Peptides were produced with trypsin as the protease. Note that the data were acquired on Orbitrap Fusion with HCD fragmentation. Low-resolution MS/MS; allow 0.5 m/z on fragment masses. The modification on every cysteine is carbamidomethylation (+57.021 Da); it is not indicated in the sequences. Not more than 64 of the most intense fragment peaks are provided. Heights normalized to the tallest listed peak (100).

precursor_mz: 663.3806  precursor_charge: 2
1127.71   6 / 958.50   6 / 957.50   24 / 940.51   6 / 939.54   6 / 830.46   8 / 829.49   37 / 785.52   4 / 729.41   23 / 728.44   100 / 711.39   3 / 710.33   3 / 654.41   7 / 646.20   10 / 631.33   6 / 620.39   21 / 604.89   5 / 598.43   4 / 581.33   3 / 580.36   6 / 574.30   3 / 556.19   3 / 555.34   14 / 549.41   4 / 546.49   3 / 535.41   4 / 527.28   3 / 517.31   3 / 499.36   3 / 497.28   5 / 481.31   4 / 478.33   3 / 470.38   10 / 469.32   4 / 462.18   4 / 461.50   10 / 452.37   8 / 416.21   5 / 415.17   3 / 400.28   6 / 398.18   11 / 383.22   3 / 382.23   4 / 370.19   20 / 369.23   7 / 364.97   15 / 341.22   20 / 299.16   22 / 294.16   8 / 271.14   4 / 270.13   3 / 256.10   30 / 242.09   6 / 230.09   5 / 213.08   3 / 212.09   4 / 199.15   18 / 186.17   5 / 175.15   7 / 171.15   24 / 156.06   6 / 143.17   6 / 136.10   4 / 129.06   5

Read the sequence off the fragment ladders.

The precursor, m/z 663.3806 with charge state 2+, has neutral mass 1324.747 Da.

y series, C-terminal residue first, counted from water plus a proton (19.018):
y1 175.15: +156.13 = R
y? 416.21: +241.06 = maybe K/Q + L/I; order not shown
y? 517.31: +101.10 = T
y? 574.30: +56.99 = G
y? 631.33: +57.03 = G
y? 728.44: +97.11 = P
y? 829.49: +101.05 = T
y? 957.50: +128.01 = K/Q
y? 1127.71: +170.21 = maybe A + V, or G + L/I; order not shown
From the last y ion to the intact peptide (MH+): 198.04 = maybe P + T, or V + V; order not shown

Start at 1.007 (a proton) and follow the b series from the N-terminus:
b2 199.15: +198.14 = maybe P + T, or V + V; order not shown
b3 256.10: +56.95 = G
b4 369.23: +113.13 = L/I
b5 497.28: +128.05 = K/Q
b6 598.43: +101.15 = T

Combined: {198.14}GL(K/Q)TPGGT{241.06}R. These steps give only the mass of each gap. L stands for leucine or isoleucine, which have the same mass.

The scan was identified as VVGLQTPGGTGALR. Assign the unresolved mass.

Gap 198.14 -> VV (198.137)
Gap 241.06 -> GAL (241.143)
The peptide's calculated mass is 1324.746 Da.

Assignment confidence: 99%
Ion assignments: 728.44 is y(8), 829.49 is y(9), 256.10 is b(3), 171.15 is a(2), 957.50 is y(10), 729.41 is y(8) isotope, 341.22 is a(4) or y(3)-H2O, 199.15 is b(2), 364.97 is y(8)++, 555.34 is y(12)-H2O++, 398.18 is y(4)-H2O, 470.38 is y(10)-H2O++, 830.46 is y(9) isotope, 175.15 is y(1), 369.23 is b(4), 654.41 is p-H2O++, 958.50 is y(10) isotope, 1127.71 is y(12), 580.36 is b(6)-H2O, 631.33 is y(7), 940.51 is y(10)-NH3, 497.28 is b(5), 416.21 is y(4), 598.43 is b(6), 271.14 is y(2)-NH3, 469.32 is a(5), 711.39 is y(8)-NH3, 517.31 is y(5), 574.30 is y(6), 270.13 is y(2)-H2O, 710.33 is y(8)-H2O, 499.36 is y(5)-H2O